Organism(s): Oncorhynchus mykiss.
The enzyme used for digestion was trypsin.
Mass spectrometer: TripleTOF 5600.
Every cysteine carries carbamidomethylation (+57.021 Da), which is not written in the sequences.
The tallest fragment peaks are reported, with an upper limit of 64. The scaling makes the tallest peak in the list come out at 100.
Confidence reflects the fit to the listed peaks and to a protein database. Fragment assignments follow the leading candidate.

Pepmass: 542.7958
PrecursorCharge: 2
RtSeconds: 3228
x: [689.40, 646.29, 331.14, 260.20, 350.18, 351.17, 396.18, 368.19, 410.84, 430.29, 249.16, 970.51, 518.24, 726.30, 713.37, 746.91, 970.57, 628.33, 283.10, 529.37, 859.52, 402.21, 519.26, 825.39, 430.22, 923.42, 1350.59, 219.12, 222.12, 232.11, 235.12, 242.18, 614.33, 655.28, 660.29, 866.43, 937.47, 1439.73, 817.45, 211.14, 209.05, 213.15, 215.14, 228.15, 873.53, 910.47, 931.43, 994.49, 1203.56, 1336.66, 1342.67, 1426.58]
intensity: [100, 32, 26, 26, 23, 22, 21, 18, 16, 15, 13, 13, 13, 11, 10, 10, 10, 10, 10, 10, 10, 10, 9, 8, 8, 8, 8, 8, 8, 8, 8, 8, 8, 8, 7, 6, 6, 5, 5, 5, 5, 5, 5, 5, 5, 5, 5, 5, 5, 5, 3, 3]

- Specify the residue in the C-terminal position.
  That is lysine (K).

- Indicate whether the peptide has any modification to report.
  Yes, it is modified: cyclisation to pyroglutamate on the N-terminus.

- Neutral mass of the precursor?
  M = (m/z − 1.00728) × 2 = 1083.577 Da.

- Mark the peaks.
  260.20 -> y2; 283.10 -> b3; 331.14 -> GIC internal; 396.18 -> b4; 529.37 -> y5; 655.28 -> b6; 689.40 -> y6; 825.39 -> b8; 859.52 -> y8

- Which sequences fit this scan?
  [Gln->pyro-Glu]-QNGICVAVIK (prob. 99%)

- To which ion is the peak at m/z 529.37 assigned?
  The identity of the m/z 529.37 peak is y5: the last 5 residues (VAVIK), charge 1+.

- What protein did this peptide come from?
  C-type lectin domain-containing protein (GSONMT00026720001, A0A060YF93), residues 112 to 121.

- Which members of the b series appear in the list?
  b3, b4, b6 and b8.

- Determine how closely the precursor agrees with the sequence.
  The m/z should be 542.7946 in theory, so the error is +2.2 ppm.